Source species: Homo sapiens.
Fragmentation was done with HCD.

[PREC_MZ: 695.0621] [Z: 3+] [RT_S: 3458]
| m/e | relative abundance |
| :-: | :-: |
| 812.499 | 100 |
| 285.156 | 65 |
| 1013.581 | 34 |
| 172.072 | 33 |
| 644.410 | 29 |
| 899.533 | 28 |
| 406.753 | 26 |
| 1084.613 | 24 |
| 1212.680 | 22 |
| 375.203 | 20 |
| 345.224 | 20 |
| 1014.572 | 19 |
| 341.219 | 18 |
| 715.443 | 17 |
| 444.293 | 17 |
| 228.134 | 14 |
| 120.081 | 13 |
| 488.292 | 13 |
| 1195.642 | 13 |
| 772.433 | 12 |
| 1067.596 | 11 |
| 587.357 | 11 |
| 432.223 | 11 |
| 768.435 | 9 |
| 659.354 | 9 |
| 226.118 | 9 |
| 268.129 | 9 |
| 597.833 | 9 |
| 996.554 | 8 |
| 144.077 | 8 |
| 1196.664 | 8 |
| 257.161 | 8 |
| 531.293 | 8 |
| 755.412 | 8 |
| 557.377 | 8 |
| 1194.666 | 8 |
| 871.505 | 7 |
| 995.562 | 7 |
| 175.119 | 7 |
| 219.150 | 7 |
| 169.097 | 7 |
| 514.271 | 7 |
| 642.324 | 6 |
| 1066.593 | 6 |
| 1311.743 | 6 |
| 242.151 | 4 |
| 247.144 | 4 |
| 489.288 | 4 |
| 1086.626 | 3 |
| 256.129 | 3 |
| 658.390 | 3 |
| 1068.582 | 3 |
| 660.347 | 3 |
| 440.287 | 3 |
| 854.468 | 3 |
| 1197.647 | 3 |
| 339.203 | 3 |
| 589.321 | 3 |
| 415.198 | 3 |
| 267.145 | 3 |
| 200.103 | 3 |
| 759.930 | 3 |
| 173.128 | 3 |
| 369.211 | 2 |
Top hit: NGIFVQLVQANSPASLVGLR
Probability: 99%
Modified residues: none | Molecular formula: C93H155N27O27 | Precursor error: +2.8 ppm | Bonds covered: 17 of 19 | Observed mass: 2082.164 Da | Order not fixed by the main ion series: N1-G2, G18-L19
Peak assignments: 175.12 = y1+ +R, 345.22 = y3+ +GL, 444.29 = y4+ +V, 557.38 = y5+ +L, 644.41 = y6+ +S, 715.44 = y7+ +A, 812.50 = y8+ +P, 406.75 = y8++, 899.53 = y9+ +S, 1013.58 = y10+ +N, 1084.61 = y11+ +A, 1212.68 = y12+ +Q, 1311.74 = y13+ +V, 172.07 = b2+ +NG, 285.16 = b3+ +I, 432.22 = b4+ +F, 531.29 = b5+ +V, 659.35 = b6+ +Q, 772.43 = b7+ +L, 871.51 = b8+ +V, 995.56 = y10-H2O+, 996.55 = y10-NH3+, 1066.59 = y11-H2O+, 1194.67 = y12-H2O+, 1195.64 = y12-NH3+, 597.83 = y12-H2O++, 768.44 = y15-NH3++, 267.15 = b3-H2O+, 268.13 = b3-NH3+, 415.20 = b4-NH3+, 514.27 = b5-NH3+, 642.32 = b6-NH3+, 755.41 = b7-NH3+, 144.08 = a2+, 257.16 = a3+, 169.10 = PA internal, 200.10 = QA internal, 219.15 = FV-CO internal, 228.13 = VQ internal, 242.15 = QL internal, 247.14 = FV internal, 256.13 = SPA internal, 341.22 = VQL internal, 369.21 = PASL internal, 375.20 = FVQ internal, 440.29 = VQLV internal, 120.08 = immonium F